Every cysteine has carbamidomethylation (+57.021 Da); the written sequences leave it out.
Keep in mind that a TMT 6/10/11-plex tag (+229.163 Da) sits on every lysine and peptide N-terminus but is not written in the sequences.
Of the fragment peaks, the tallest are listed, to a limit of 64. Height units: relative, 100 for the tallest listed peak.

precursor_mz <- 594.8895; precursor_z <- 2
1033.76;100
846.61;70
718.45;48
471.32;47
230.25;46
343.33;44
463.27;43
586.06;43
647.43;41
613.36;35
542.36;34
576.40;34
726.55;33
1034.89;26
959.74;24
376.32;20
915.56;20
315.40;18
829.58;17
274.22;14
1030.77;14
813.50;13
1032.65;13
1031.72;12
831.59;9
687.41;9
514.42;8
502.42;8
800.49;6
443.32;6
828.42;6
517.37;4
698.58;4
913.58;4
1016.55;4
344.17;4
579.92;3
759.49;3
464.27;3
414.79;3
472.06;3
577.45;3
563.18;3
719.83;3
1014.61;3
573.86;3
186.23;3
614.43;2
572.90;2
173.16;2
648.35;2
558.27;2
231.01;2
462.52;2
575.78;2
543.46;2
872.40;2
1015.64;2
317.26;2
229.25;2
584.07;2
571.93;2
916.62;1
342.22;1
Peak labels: 376.32 y1, 463.27 y2, 576.40 y3, 647.43 y4, 718.45 y5, 846.61 y6, 343.33 b1, 471.32 b2, 542.36 b3, 613.36 b4, 726.55 b5, 813.50 b6, 829.58 y6-NH3, 414.79 y6-H2O²⁺, 443.32 a2, 514.42 a3, 698.58 a5, 315.40 a1 or y4-H2O²⁺, 586.06 p-H2O²⁺, 464.27 y2 iso1, 543.46 b3 iso1, 577.45 y3 iso1, 614.43 b4 iso1, 648.35 y4 iso1
Best hit: LQAALSK, 99%
Mods: only the fixed ones; Elemental formula: C48[13C]8H99N11[15N]2O14; Calculated monoisotopic mass: 1187.7644 Da; Precursor error: +0.1 ppm; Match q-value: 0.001; Precursor neutral mass: 1187.764 Da

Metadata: The sample was taken from Paratrimastix pyriformis. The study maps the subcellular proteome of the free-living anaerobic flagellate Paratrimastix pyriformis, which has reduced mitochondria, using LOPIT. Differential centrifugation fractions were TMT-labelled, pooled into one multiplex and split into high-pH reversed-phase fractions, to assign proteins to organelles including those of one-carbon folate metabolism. Proteolytic enzyme: trypsin. These are CID spectra acquired on Orbitrap Fusion. MS2 resolution: low (0.5 m/z tolerance).